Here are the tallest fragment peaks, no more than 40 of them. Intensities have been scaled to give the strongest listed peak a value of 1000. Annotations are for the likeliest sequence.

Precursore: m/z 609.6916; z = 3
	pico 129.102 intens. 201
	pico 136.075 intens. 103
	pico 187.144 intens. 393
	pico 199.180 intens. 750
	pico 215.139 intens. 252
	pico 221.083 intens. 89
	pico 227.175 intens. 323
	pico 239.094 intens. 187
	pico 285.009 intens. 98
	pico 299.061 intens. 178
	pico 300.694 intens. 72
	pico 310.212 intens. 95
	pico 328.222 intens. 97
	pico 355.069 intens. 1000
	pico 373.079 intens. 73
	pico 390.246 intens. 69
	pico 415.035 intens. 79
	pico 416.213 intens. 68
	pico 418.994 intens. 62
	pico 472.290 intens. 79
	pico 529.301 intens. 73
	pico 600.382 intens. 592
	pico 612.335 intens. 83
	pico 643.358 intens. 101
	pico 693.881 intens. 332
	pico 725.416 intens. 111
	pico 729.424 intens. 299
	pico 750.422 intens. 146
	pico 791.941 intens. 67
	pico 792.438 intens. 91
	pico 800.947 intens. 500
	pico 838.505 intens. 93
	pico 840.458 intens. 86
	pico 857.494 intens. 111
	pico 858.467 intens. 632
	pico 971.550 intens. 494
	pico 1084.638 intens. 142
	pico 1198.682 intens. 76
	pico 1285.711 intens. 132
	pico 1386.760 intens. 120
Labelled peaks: [(390.246, "y3"), (600.382, "y5"), (300.694, "y5^2"), (729.424, "y6"), (858.467, "y7"), (971.550, "y8"), (1084.638, "y9"), (1198.682, "y10"), (1285.711, "y11"), (643.358, "y11^2"), (1386.760, "y12"), (693.881, "y12^2"), (750.422, "y13^2"), (800.947, "y14^2"), (857.494, "y15^2"), (227.175, "b2"), (328.222, "b3"), (129.102, "y1-18"), (840.458, "y7-18"), (791.941, "y14-18^2"), (792.438, "y14-17^2"), (310.212, "b3-18"), (725.416, "b7-18"), (838.505, "b8-18"), (199.180, "a2"), (187.144, "LT-28 internal"), (215.139, "LT internal"), (416.213, "LTSN internal")]
Likeliest peptide: ILTLTSNLLEEPLSRK
P(correct): 99%
Modified residues: none | Chemical formula: C81H143N21O26 | Calculated mass: 1826.0513 Da | Matched intensity: 75% | Bonds covered: 12 of 15 | Species: Mus musculus

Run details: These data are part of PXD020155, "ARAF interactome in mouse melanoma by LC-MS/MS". Taxonomy: Mus musculus. Enzymatic digestion was performed using trypsin. Mass spectrometer: Q Exactive HF-X. Fragmentation method: HCD.